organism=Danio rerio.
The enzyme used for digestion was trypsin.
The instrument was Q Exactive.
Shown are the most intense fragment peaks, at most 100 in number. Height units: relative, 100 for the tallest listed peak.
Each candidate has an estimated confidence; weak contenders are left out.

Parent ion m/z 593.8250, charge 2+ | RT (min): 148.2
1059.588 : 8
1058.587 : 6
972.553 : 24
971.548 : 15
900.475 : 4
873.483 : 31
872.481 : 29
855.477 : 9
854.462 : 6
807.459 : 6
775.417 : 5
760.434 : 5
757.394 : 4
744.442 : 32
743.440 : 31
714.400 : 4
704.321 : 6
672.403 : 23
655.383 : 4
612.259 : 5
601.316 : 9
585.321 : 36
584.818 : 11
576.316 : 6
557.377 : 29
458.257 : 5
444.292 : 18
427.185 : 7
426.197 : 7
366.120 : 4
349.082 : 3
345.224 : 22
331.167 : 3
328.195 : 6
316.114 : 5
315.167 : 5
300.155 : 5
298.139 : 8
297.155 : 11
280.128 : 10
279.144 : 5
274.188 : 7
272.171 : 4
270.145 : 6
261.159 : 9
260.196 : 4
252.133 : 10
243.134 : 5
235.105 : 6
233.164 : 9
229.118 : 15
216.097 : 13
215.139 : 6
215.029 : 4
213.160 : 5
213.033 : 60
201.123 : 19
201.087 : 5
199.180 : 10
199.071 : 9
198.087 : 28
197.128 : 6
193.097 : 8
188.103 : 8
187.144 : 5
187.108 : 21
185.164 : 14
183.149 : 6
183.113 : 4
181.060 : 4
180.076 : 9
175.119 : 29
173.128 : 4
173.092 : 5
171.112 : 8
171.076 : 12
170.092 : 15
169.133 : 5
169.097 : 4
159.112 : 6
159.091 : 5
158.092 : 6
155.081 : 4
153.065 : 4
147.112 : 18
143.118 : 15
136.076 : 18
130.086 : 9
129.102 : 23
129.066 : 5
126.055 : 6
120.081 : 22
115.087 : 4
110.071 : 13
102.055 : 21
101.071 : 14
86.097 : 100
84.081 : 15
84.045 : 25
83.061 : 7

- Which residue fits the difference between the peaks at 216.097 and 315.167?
  The gap amounts to 99.070; the matching residue is valine (V) at residue mass 99.068.

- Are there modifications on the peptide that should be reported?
  No, none.

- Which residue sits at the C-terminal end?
  The residue is arginine (R).

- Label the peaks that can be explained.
  86.10 is imm L/I, 873.48 is y8 13C, 743.44 is y7, 872.48 is y8, 175.12 is y1, 557.38 is y5, 198.09 is b2-18, 84.05 is imm E-18, 672.40 is y6, 345.22 is y3, 102.06 is imm E, 187.11 is int. SV, 201.12 is int. VE-28, 444.29 is y4, 971.55 is y9, 229.12 is int. VE, 143.12 is int. GL-28, 101.07 is a1, 185.16 is int. IV-28, 216.10 is b2, 297.16 is b3-18, 584.82 is precursor-18^2, 199.07 is b2-17, 188.10 is a2, 171.11 is int. GL, 298.14 is b3-17, 1059.59 is y10 13C, 427.19 is b4-17, 426.20 is b4-18, 328.20 is y3-17, 1058.59 is y10, 159.11 is int. SV-28, 158.09 is y1-17, 612.26 is b6-18, 316.11 is int. EAD, 173.09 is int. EA-28, 213.16 is int. IV, 300.16 is int. VEA, 315.17 is b3, 201.09 is int. EA, 169.10 is int. SV-18

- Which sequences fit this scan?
  QSVEADIVGLR - secure

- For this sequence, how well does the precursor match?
  Calculated m/z 593.8250 implies an error of +0.1 ppm.

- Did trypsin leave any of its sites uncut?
  No, none.

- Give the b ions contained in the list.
  b2 and b3.

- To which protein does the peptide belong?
  Type I cytokeratin, enveloping layer,-like (cyt1l, Q1LXJ7), residues 179 to 189 (not unique: other genes encoding it, 1).